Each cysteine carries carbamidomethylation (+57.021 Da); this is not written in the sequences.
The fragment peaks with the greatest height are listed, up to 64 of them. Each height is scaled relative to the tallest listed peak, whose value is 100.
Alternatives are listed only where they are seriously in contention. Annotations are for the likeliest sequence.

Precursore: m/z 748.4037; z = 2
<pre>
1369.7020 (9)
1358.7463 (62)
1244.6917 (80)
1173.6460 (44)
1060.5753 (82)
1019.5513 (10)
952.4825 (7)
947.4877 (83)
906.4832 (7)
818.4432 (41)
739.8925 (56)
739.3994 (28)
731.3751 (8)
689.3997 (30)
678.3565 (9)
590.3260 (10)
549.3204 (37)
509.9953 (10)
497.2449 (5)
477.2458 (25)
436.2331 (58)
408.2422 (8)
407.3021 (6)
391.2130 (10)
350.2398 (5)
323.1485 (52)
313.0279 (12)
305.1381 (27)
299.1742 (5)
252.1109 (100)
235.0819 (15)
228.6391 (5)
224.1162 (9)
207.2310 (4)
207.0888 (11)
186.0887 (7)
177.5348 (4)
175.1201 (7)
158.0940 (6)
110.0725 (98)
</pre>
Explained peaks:
mz,ion
175.12,y1
477.25,y4
590.33,y5
689.40,y6
818.44,y7
947.49,y8
1060.58,y9
1173.65,y10
1244.69,y11
1358.75,y12
252.11,b2
323.15,b3
436.23,b4
549.32,b5
678.36,b6
906.48,b8
1019.55,b9
158.09,y1-NH3
235.08,b2-NH3
305.14,b3-H2O
224.12,a2
739.40,prec-H2O++
739.89,prec-NH3++
186.09,internal NA
299.17,internal NAL
110.07,immonium H
Top hit: HNALIQ(+0.98)EVISQSR, probability 0.99
Modified residues: deamidation on Q6; Calculated monoisotopic mass: 1494.7791 Da; Precursor mass error: +9.2 ppm; Explained intensity: 90%; From protein: Cullin-2 (CUL2, Q13617); Position in protein: 696-708; Organism: Homo sapiens; Precursor neutral mass: 1494.793 Da; Order not fixed by the main ion series: S10-S12

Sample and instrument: Organism: Homo sapiens. Proteolytic enzyme: trypsin. Peptides were fragmented with HCD.